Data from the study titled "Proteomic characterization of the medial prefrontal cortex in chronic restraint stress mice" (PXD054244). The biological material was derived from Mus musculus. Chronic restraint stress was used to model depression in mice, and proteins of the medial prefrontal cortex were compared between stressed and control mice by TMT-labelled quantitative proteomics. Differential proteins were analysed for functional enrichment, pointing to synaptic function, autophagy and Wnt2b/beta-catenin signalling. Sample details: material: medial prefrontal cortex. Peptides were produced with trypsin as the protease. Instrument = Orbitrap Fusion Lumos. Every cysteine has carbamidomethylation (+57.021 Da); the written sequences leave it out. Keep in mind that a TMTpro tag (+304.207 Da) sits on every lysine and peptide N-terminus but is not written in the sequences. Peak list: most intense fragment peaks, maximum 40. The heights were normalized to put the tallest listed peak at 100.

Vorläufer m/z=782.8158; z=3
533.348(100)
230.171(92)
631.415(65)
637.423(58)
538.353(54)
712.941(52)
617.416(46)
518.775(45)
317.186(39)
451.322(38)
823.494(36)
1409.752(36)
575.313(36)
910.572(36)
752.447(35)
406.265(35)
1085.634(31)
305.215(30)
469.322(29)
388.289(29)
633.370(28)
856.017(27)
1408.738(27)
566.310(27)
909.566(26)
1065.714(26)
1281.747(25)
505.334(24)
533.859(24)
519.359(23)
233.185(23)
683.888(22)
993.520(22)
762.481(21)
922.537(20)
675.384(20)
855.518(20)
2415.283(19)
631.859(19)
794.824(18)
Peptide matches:
1. TVKQPVYVADVSK (99%)
Modified residues: only the fixed ones | Formula: C89[13C]21H183N19[15N]6O29 | Theoretical neutral mass: 2345.4140 Da | Error: +4.9 ppm | Matched intensity: 51% | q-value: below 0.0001 | Protein match: NADH dehydrogenase [ubiquinone] 1 alpha subcomplex subunit 9, mitochondrial (Ndufa9, Q9DC69) | Residues: 235-247 | Protein's organism: Mus musculus | Residues whose order the peaks leave open: P5-V6
Identified fragments:
y1 451.32
y2 538.35
y3 637.42
y4 752.45
y5 823.49
y7 1085.63
y9 1281.75
b1 406.27
b2 505.33
b3^2+ 469.32
b4 1065.71
b4^2+ 533.35
b6^2+ 631.42
b7^2+ 712.94
b8^2+ 762.48
b10^2+ 855.52
whole tag 305.22
b10^2+ isotope 856.02